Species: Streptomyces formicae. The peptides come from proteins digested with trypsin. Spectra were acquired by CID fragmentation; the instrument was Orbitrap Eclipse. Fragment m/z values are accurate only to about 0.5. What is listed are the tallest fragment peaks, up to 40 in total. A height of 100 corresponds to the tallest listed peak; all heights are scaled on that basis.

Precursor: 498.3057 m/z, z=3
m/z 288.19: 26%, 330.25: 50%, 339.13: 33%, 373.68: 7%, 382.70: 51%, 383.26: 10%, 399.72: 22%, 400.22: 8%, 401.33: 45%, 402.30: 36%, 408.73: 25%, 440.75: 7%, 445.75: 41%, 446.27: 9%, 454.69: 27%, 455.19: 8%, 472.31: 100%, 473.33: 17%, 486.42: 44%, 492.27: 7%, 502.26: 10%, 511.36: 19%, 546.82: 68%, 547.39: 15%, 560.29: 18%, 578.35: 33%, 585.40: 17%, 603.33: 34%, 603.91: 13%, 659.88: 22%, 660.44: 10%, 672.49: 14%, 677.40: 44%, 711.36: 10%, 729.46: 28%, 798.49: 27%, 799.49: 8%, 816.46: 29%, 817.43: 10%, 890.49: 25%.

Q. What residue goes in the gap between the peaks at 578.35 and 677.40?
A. They sit 99.05 apart, and that matches valine (V) (residue mass 99.07).

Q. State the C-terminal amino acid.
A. That is arginine (R).

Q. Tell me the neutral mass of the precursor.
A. Neutral mass = 3 × (m/z − 1.00728) = 1491.895 Da.

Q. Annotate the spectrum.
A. 288.19 y2; 401.33 y3; 472.31 y4; 585.40 y5; 672.49 y6; 729.46 y7; 816.46 y8; 408.73 y8^2; 578.35 b3; 677.40 b4; 454.69 b7^2; 511.36 b8^2; 546.82 b9^2; 603.33 b10^2; 659.88 b11^2; 383.26 y3-18; 798.49 y8-18; 399.72 y8-18^2; 560.29 b3-18; 890.49 b7-18; 445.75 b7-18^2; 502.26 b8-18^2; 492.27 p-18^3; 473.33 y4 M+1; 817.43 y8 M+1

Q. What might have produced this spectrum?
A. [+304.2071]-ATTVSGSIALLR [99%]